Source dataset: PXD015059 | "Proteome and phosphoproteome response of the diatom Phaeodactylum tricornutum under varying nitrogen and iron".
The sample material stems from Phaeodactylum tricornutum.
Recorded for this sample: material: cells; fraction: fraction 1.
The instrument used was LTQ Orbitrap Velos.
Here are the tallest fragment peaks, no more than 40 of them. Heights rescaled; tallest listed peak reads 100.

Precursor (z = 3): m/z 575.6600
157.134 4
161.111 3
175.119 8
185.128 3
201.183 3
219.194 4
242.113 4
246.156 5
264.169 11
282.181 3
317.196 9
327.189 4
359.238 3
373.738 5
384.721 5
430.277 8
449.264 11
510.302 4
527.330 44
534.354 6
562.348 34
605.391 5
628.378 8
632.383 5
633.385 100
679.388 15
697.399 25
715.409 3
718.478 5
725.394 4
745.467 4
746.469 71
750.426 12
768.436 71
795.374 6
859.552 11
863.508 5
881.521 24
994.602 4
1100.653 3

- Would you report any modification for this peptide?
  Yes. Modification list: an iTRAQ 8-plex tag on the N-terminus and phosphorylation on S8.

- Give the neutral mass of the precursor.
  Subtract 1.00728 from the m/z and multiply the result by 3: 1723.958 Da.

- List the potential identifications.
  [iTRAQ8plex]-SGLALLAS[Phospho]TPALAR
Estimated probability: 90%
Alternatives: [iTRAQ8plex]-SGLALLAST[Phospho]PALAR, probability 5%
Positional isomers that this scan does not fully resolve.

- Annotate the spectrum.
    157.134 int. LA-CO
  175.119 y1+
  185.128 int. LA
  246.156 y2+
  264.169 y5++
  282.181 int. PAL
  359.238 y3+
  384.721 y8-H3PO4++
  430.277 y4+
  449.264 b2+
  510.302 y5-NH3+
  527.330 y5+
  534.354 a3+
  562.348 b3+
  605.391 a4+
  628.378 y6+
  633.385 b4+
  697.399 y7-H3PO4+
  718.478 a5+
  746.469 b5+
  768.436 y8-H3PO4+
  795.374 y7+
  859.552 b6+
  881.521 y9-H3PO4+
  994.602 y10-H3PO4+
  1100.653 b9-H3PO4+

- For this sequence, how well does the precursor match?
  The computed m/z is 575.6586; the error is therefore +2.4 ppm.

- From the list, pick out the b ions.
  b2, b3, b4, b5 and b6.

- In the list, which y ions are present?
  y1, y2, y3, y4, y5, y6 and y7.

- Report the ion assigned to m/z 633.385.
  Peak at m/z 633.385, assigned b4+: the first 4 residues (SGLA), charge 1+.